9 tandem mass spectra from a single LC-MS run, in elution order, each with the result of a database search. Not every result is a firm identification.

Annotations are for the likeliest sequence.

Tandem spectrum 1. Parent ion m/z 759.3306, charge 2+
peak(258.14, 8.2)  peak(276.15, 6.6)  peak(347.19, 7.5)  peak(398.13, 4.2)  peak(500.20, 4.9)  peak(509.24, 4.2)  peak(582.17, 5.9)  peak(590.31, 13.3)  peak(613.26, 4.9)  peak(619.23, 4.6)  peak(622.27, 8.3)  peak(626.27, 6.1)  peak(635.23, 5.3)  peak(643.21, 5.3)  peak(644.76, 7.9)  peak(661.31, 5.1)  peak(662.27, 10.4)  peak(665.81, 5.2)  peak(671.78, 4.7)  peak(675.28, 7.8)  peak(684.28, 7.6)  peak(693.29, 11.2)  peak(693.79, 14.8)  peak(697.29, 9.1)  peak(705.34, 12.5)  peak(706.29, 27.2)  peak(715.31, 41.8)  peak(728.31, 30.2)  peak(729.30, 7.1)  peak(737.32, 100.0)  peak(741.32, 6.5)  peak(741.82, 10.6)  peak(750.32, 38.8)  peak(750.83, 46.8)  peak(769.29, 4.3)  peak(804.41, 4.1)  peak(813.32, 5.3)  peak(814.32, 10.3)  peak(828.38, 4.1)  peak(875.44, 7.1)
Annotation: 750.83 [precursor-17^2+], 750.32 [precursor-18^2+], 590.31 [y6], 705.34 [y7], 258.14 [y2-18], 347.19 [y3], 875.44 [y9], 276.15 [y2], 643.21 [b6], 813.32 [b8], 804.41 [y8]
Peptide: GETTTEAVDAATAEK with an aluminium ion in place of three protons (+23.958 Da) (unlocalised) (0.40); or none of these (0.60)
Observed mass: 1516.647 Da

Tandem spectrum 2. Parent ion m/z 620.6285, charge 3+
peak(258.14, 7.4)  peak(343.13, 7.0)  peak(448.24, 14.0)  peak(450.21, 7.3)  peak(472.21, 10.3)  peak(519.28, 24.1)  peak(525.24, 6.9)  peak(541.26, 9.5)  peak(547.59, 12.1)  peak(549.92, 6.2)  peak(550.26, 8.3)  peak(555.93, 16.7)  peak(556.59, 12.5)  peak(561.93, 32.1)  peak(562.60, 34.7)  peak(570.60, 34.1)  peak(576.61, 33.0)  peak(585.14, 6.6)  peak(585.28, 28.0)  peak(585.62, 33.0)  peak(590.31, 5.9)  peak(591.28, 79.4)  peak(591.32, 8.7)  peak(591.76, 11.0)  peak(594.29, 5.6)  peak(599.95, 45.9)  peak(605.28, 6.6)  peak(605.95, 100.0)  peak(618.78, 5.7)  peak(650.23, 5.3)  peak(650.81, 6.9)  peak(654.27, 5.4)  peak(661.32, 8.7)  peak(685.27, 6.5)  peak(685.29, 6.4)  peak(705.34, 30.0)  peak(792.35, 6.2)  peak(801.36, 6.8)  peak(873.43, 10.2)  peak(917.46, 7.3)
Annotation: 705.34 [y7], 519.28 [y5], 448.24 [y4], 258.14 [y2-18], 590.31 [y6]
Peptide: TLKGETTTEAVDAATAEK plus an aluminium ion in place of three protons (+23.958 Da), site not determined (0.40); or none of these (0.60)
Observed mass: 1858.864 Da

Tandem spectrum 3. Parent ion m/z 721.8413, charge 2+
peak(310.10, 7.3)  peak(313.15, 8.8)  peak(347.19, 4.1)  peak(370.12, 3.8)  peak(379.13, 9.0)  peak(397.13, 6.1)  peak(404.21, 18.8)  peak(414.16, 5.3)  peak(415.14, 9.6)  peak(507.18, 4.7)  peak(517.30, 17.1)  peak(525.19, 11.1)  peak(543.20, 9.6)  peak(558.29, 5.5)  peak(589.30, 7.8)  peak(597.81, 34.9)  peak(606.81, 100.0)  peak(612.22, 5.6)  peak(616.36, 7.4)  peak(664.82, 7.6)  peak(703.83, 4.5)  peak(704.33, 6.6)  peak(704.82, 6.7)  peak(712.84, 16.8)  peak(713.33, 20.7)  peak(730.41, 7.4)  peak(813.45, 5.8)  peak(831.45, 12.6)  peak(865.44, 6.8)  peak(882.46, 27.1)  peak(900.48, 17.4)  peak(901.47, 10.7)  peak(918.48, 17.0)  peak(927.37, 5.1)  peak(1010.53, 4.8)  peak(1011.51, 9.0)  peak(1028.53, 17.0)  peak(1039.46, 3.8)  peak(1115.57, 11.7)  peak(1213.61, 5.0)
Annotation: 606.81 [y12^2+], 597.81 [y12-18^2+], 882.46 [y9-18], 713.33 [precursor-17^2+], 404.21 [y4], 900.48 [y9], 517.30 [y5], 1028.53 [y10], 712.84 [precursor-18^2+], 831.45 [y8], 1115.57 [y11], 525.19 [b5-18], 415.14 [b4], 543.20 [b5], 1011.51 [y10-17], 313.15 [internal PSQ], 616.36 [y6], 730.41 [y7], 310.10 [b3-18], 397.13 [b4-18], 813.45 [y8-18], 612.22 [b6], 558.29 [y11^2+], 1010.53 [y10-18], 347.19 [y3], 1039.46 [b10]
Peptide: DDPSQS(-h2o)TNVLGEAK (0.70); or DDPSQST(-h2o)NVLGEAK (0.20)
Observed mass: 1441.668 Da

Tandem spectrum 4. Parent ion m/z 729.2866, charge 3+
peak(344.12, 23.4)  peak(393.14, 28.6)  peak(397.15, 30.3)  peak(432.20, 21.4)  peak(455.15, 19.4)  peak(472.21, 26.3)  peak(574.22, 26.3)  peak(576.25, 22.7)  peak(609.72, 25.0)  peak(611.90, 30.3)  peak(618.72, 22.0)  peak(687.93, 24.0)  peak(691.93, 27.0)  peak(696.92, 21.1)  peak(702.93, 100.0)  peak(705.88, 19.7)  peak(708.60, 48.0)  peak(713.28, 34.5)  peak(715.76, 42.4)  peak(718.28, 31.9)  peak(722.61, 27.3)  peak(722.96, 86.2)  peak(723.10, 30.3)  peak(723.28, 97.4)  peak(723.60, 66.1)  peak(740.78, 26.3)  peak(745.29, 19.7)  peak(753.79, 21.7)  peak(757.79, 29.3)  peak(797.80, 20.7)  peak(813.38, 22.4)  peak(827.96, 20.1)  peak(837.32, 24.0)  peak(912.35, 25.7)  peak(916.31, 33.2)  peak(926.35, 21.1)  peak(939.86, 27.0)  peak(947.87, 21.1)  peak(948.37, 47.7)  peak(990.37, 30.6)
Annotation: 723.28 [precursor-18^3+], 723.60 [precursor-17^3+], 574.22 [b5-18], 912.35 [y16^2+], 344.12 [internal NDN], 813.38 [y7], 947.87 [y17^2+], 797.80 [y14^2+], 745.29 [b7-18]
Peptide: QYANDNGVDGEWTYDDATK + an aluminium ion in place of three protons (+23.958 Da) (site open) (0.40); or none of these (0.60)
Observed mass: 2184.838 Da

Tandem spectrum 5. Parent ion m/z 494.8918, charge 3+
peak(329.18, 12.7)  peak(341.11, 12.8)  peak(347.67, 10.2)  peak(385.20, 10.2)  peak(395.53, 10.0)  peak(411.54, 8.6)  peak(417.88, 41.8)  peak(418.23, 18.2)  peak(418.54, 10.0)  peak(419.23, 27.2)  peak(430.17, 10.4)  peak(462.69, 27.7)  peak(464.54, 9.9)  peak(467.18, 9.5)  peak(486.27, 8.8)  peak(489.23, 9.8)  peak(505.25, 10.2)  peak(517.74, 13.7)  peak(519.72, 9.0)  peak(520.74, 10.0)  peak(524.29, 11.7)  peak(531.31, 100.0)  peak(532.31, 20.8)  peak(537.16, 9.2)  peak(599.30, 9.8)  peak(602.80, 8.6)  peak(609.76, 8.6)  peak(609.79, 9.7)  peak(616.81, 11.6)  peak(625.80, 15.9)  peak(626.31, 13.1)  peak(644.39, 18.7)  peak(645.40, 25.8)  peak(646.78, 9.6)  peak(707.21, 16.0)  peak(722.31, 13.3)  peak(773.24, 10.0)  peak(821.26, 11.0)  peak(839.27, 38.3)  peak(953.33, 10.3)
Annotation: 531.31 [y5], 839.27 [b8], 644.39 [y6], 418.23 [y4], 707.21 [b7-18], 329.18 [y3-18], 821.26 [b8-18]
Peptide: DDPSQSANLLAEAK with an aluminium ion in place of three protons (+23.958 Da); the site is not settled (0.40); or none of these (0.60)
Observed mass: 1481.654 Da

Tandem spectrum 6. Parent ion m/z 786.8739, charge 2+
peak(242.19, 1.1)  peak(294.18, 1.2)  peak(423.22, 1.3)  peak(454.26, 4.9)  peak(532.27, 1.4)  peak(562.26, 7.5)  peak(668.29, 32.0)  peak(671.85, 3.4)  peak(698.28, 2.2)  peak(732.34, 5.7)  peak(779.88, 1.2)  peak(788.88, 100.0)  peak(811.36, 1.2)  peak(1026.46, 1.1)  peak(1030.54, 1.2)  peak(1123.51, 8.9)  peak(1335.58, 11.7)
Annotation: none
Peptide: no confident match
Observed mass: 1571.733 Da

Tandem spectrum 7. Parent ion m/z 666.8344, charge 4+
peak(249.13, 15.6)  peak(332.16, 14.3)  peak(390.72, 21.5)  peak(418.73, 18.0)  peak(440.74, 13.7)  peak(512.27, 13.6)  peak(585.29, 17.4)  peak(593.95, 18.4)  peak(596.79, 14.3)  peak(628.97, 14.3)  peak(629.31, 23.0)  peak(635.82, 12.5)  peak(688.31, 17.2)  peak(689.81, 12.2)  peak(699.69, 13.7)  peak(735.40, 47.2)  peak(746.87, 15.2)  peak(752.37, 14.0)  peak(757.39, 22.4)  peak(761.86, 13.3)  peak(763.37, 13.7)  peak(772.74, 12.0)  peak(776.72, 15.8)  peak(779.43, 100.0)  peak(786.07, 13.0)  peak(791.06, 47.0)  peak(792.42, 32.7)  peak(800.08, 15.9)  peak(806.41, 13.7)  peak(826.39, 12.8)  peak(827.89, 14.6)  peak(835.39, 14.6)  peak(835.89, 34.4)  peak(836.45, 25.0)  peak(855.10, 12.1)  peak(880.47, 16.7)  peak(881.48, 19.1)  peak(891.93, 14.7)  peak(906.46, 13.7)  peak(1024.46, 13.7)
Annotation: 779.43 [y7], 880.47 [y8], 249.13 [b2], 827.89 [b15-17^2+], 332.16 [b3-18], 440.74 [y8^2+], 512.27 [y4], 855.10 [y23^3+]
Peptide: TFTVTEKPEVIDASELTPAVTTYK with an aluminium ion in place of three protons (+23.958 Da); the site is not settled (0.40); or none of these (0.60)
Observed mass: 2663.308 Da

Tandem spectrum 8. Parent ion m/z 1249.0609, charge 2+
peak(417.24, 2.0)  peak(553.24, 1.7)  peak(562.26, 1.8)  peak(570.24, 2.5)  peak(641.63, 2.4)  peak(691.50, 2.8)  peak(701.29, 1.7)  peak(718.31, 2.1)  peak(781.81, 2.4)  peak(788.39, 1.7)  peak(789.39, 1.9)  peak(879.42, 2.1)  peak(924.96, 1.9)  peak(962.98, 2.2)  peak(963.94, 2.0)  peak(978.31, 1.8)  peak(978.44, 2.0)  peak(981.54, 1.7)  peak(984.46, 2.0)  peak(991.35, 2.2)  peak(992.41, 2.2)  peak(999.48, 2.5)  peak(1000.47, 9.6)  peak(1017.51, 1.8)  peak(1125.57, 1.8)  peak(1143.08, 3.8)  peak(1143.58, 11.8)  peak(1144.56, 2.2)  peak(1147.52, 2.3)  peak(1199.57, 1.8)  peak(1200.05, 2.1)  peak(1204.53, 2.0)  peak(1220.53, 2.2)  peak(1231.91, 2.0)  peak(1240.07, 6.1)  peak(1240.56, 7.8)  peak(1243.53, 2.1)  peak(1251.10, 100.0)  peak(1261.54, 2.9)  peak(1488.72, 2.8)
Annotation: 1000.47 [y8], 1240.56 [precursor-17^2+], 1240.07 [precursor-18^2+], 1261.54 [y10], 999.48 [y16^2+], 1147.52 [y9], 992.41 [b8-18], 718.31 [b6], 1243.53 [y10-18], 963.94 [y15^2+], 701.29 [b6-17], 788.39 [y6], 553.24 [b5-18]
Peptide: EQQNAFYEILNM(ox)PN(deam)LNEEQR (0.65); or EQQNAFYEILNM(ox)PNLNEEQ(deam)R (0.10); or EQQNAFYEILNM(ox)PNLN(deam)EEQR (0.05); or none of these (0.20)
Observed mass: 2496.107 Da

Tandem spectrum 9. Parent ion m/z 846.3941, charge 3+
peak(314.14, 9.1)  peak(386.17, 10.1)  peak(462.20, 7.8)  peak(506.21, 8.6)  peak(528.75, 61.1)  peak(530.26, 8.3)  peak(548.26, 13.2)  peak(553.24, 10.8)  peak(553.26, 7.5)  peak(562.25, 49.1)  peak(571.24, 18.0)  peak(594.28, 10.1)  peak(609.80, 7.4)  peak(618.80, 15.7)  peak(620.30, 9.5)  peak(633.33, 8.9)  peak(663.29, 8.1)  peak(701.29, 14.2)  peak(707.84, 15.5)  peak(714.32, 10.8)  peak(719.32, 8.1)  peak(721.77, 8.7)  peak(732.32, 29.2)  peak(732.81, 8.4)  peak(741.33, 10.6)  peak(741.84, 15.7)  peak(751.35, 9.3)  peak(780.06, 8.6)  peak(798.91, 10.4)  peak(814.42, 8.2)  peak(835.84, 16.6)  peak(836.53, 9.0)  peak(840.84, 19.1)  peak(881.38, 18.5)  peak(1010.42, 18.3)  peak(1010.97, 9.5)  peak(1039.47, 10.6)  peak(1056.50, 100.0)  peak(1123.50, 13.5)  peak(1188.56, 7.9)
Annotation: 1056.50 [y8], 528.75 [y8^2+], 732.32 [y5], 881.38 [b7], 1010.42 [b8], 571.24 [b5], 707.84 [y11^2+], 701.29 [b6-17], 1123.50 [b9], 553.24 [b5-18], 714.32 [y5-18], 1039.47 [y8-17], 386.17 [b3], 594.28 [y9^2+], 1010.97 [y16-17^2+], 314.14 [internal QNA]
Peptide: EQQNAFYEILNMPNLNE(cam)EQR (0.20); or EQQNAFYEILNMPNLNEE(cam)QR (0.20); or none of these (0.60)
Observed mass: 2536.160 Da

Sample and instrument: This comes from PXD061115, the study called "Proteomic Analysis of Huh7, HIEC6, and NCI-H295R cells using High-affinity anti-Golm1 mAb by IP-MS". The specimen is from Homo sapiens. Immunoprecipitation coupled to mass spectrometry was used to find proteins interacting with Golm1 (GP73). A high-affinity anti-Golm1 monoclonal antibody or control IgG was used to pull down proteins from human cell line lysates, and proteins enriched in or exclusive to the Golm1 pull-down were considered putative partners. Conditions of this sample: strain: NCI-H295R; treatment: anti-Golm1 (GP73) antibody pull-down; extract: immunoprecipitation. Proteolysis was carried out with trypsin. The instrument was Bruker Daltonics timsTOF series.